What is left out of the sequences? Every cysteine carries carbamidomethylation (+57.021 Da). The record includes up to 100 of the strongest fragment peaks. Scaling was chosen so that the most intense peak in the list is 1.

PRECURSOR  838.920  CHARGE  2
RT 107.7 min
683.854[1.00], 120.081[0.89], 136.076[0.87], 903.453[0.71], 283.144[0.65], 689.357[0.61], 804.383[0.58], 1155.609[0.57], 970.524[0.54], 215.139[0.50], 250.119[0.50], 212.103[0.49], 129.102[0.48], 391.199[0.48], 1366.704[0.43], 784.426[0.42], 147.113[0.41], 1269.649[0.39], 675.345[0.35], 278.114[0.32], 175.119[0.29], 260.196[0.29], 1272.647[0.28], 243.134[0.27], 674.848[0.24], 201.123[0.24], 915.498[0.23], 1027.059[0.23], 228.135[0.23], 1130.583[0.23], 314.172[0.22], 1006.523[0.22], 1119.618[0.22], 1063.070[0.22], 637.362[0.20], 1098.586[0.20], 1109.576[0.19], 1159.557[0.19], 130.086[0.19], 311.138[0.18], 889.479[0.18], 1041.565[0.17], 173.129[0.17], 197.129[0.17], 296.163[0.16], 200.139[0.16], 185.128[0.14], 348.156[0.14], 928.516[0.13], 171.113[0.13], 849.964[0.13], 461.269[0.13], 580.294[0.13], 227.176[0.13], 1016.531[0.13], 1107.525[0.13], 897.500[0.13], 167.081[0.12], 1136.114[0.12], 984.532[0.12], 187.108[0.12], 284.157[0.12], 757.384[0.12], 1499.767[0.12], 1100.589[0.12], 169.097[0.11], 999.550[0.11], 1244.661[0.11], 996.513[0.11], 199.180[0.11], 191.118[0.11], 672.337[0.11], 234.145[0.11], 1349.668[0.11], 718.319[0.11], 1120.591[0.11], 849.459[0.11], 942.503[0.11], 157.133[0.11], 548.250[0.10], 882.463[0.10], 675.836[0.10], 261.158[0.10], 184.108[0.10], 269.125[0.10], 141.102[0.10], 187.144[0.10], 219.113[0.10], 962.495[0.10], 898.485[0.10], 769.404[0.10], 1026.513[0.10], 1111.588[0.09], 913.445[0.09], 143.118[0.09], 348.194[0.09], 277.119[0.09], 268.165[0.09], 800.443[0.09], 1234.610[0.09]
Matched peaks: 147.113 y1 | 260.196 y2 | 637.362 y5 | 784.426 y6 | 897.500 y7 | 984.532 y8 | 1041.565 y9 | 1098.586 y10 | 1155.609 y11 | 1269.649 y12 | 1366.704 y13 | 683.854 y13++ | 757.384 y14++ | 311.138 b2 | 129.102 y1-H2O | 130.086 y1-NH3 | 1349.668 y13-NH3 | 674.848 y13-H2O++ | 675.345 y13-NH3++ | 283.144 a2 | 269.125 int(PNG) | 348.194 int(SIF) | 120.081 imm(F) | 136.076 imm(Y)
Suggested sequence: YFPNGGGSIFTFEIK, probability 99%
Modified residues: none | Theoretical neutral mass: 1675.8246 Da | Share of listed intensity explained: 38% | Bond coverage: 12 of 14 | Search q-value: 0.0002 | Order taken from the database: T11-E13

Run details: The peptides result from digestion with trypsin.